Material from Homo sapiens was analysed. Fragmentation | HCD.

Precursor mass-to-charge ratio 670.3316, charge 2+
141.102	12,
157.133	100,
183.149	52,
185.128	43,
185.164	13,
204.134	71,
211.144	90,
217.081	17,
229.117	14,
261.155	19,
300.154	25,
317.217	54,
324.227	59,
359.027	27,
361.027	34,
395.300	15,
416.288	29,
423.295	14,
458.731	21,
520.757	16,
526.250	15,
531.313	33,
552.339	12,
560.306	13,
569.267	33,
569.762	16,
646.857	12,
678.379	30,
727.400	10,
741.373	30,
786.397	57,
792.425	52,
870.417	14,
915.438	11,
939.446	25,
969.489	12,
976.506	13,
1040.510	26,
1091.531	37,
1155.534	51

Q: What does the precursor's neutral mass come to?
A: Mass (neutral) 1338.649 Da, computed as (m/z − 1.00728) × 2.

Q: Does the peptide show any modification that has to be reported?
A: Yes. What should be reported: oxidation on M5.

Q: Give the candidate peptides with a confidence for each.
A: ALDTM[Oxidation]NFDVIKG
Chance of being right: 99%

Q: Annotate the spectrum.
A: 157.13 is a2+, 204.13 is y2+, 317.22 is y3+, 792.43 is y7+, 1155.53 is y10+, 185.13 is b2+, 1091.53 is y10-CH4SO+, 569.27 is y10-H2O++, 531.31 is y5+, 678.38 is y6+, 416.29 is y4+, 1040.51 is y9+, 300.15 is b3+, 217.08 is int. DT, 569.76 is y10-NH3++, 520.76 is y9++, 229.12 is int. LD, 976.51 is y9-CH4SO+

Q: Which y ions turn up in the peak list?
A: y2, y3, y4, y5, y6, y7, y9 and y10.